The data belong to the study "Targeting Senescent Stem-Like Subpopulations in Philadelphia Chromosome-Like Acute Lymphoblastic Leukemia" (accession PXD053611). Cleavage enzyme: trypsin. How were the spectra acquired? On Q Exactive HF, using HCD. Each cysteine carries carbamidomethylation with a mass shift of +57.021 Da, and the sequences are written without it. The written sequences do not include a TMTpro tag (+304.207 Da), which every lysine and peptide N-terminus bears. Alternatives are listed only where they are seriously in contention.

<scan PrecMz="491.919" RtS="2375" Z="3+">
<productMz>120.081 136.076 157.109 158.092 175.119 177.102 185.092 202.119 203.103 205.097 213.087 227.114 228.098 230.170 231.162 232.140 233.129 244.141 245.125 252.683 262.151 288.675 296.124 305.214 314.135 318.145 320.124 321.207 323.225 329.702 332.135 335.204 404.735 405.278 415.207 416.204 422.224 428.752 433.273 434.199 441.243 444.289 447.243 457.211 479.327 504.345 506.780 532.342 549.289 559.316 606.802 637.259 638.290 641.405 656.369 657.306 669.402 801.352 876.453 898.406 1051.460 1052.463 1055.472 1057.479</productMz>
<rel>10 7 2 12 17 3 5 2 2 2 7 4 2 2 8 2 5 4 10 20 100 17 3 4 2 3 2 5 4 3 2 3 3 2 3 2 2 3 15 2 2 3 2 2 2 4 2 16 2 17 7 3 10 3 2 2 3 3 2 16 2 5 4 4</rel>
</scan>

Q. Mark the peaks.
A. 120.08 (immonium F), 157.11 (y1-H2O), 158.09 (y1-NH3), 175.12 (y1), 177.10 (int FG-CO), 205.10 (int FG), 231.16 (b1++), 244.14 (y2-H2O), 245.13 (y2-NH3), 262.15 (y2), 305.21 (whole tag), 320.12 (int FGD), 434.20 (y4), 549.29 (b8++), 606.80 (b9++), 638.29 (y6)

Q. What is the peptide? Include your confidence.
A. RGGNFGFGDSR (confidence 90%)

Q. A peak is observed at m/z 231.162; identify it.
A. The ion b1++ gives the peak at m/z 231.162; it corresponds to the first residue (R), charge 2+.

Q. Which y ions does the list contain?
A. y1, y2, y4 and y6.

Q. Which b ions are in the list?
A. b1, b8 and b9.

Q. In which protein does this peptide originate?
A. Heterogeneous nuclear ribonucleoproteins A2/B1 (Hnrnpa2b1, O88569), residues 203 to 213.